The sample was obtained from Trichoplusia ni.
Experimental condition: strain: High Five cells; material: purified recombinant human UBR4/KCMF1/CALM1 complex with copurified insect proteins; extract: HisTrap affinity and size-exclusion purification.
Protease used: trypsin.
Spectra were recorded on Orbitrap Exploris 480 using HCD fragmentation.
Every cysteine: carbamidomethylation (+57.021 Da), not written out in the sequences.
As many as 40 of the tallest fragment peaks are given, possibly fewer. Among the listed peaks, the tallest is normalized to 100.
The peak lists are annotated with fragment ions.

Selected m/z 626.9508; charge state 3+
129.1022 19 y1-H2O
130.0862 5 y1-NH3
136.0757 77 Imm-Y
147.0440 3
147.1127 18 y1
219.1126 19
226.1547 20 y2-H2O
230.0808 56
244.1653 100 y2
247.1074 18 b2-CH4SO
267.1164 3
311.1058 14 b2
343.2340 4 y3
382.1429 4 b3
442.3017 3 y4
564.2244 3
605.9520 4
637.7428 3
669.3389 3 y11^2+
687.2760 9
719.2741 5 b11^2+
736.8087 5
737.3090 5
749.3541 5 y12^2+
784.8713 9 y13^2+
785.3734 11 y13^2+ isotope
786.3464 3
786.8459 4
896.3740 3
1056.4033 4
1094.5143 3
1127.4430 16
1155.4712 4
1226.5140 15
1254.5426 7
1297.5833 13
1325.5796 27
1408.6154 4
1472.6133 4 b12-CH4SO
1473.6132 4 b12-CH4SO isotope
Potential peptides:
1. YM(+15.99)ACCMLYRGDVVPK (firm)
Modified residues: oxidation on M2; Chemical formula: C80H127N21O23S4; Monoisotopic mass: 1877.8297 Da; Mass error: +0.5 ppm; Explained intensity: 60%; Bond coverage: 7 of 14; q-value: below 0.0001